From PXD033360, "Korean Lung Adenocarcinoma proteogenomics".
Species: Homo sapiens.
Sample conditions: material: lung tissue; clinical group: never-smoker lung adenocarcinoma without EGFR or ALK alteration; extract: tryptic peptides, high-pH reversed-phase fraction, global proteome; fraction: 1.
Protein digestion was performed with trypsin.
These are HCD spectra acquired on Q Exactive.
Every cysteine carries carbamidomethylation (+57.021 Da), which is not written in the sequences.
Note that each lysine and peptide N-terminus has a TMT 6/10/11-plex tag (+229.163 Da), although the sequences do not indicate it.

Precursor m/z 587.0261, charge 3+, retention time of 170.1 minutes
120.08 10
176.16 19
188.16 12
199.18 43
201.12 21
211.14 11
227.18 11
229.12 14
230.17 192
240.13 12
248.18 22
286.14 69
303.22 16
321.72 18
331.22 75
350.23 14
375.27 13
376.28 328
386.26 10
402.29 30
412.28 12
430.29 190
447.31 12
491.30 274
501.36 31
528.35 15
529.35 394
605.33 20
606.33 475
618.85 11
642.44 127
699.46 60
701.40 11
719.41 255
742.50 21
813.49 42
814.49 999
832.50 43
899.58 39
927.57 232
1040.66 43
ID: TVVLGDLLIDDK - 99%
Calculated monoisotopic mass: 1758.0544 Da
Precursor mass error: +1.1 ppm
Residues whose order the peaks leave open: none
Annotation: 814.49 (b6) | 606.33 (y3) | 529.35 (b3) | 376.28 (y1) | 491.30 (y2) | 719.41 (y4) | 927.57 (b7) | 230.17 (tag ion) | 430.29 (b2) | 642.44 (b4) | 331.22 (b1) | 286.14 (int. LGD) | 699.46 (b5) | 1040.66 (b8) | 832.50 (y5) | 199.18 (int. LL-CO) | 899.58 (a7) | 501.36 (a3) | 402.29 (a2) | 201.12 (int. DL-CO) | 303.22 (a1) | 229.12 (int. DL) | 412.28 (b2-H2O) | 701.40 (y4-H2O) | 227.18 (int. LL)